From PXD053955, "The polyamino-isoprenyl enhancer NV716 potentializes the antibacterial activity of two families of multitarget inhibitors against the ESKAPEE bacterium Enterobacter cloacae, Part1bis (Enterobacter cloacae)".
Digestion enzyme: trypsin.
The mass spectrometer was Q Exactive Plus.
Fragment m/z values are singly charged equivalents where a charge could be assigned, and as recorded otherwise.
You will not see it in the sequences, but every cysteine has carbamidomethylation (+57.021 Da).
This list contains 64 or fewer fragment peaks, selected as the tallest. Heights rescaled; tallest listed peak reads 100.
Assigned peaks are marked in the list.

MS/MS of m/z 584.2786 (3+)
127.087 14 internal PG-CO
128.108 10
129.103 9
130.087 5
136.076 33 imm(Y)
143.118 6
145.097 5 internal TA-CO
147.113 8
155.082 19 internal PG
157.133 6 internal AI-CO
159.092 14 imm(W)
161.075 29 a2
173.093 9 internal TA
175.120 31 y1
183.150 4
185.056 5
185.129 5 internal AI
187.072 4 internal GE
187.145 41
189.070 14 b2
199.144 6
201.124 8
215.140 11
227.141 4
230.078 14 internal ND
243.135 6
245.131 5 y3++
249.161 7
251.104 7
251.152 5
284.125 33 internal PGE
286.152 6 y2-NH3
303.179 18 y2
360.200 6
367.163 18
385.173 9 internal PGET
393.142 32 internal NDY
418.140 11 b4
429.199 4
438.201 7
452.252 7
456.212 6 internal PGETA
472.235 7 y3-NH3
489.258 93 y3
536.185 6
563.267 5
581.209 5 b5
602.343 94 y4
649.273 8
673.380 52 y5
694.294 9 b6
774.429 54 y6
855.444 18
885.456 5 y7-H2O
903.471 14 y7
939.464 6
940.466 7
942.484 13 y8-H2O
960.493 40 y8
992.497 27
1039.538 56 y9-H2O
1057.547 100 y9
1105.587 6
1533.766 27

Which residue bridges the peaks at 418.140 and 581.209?
gap=163.069; residue=tyrosine (Y); residue mass=163.063

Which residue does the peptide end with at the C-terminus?
Arginine, written R.

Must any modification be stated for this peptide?
No reportable modification.

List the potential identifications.
GMNDYLPGETAIWQR
Probability: 99%

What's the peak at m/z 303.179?
m/z 303.179 is identified as y2, representing the last 2 residues (QR), charge 1+.

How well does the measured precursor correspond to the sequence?
From the calculated m/z, 584.2788, an error of -0.3 ppm follows.

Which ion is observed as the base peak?
m/z 1057.547, ion y9, the last 9 residues (PGETAIWQR), charge 1+.

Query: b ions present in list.
b2, b4, b5 and b6.